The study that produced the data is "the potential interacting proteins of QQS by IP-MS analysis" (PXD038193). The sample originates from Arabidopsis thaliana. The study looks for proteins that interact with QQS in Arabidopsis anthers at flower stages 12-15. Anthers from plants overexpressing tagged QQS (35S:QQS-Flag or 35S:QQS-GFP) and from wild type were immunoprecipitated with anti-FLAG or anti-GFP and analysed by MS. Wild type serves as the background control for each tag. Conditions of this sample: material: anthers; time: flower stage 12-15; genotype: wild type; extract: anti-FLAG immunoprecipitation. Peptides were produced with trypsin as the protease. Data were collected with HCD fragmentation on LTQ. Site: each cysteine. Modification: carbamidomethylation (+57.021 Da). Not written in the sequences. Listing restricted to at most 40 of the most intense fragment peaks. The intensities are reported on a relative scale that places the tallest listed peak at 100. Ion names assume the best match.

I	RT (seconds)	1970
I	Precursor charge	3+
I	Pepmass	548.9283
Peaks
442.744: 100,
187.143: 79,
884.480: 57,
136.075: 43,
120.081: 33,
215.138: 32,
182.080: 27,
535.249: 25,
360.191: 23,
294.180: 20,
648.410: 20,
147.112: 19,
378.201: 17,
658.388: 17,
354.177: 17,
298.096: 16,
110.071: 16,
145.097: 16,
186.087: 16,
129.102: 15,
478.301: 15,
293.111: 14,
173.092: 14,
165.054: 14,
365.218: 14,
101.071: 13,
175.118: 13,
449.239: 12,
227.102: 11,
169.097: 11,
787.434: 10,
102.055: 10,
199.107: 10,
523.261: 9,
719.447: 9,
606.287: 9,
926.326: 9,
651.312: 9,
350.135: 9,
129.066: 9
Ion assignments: [(147.112, "y_1 +K"), (294.180, "y_2 +F"), (365.218, "y_3 +A"), (478.301, "y_4 +L"), (648.410, "y_6 +GL"), (719.447, "y_7 +A"), (173.092, "b_2 +AT"), (926.326, "b_8"), (129.102, "y_1-H2O"), (145.097, "a_2"), (102.055, "immonium E"), (110.071, "immonium H"), (120.081, "immonium F")]
Peptide candidates:
1) ATCHPDDEAGLLAFK (secure, 99%)
Precursor error: +1.0 ppm
Measured neutral mass: 1643.763 Da
Specificity: one end was not made by the enzyme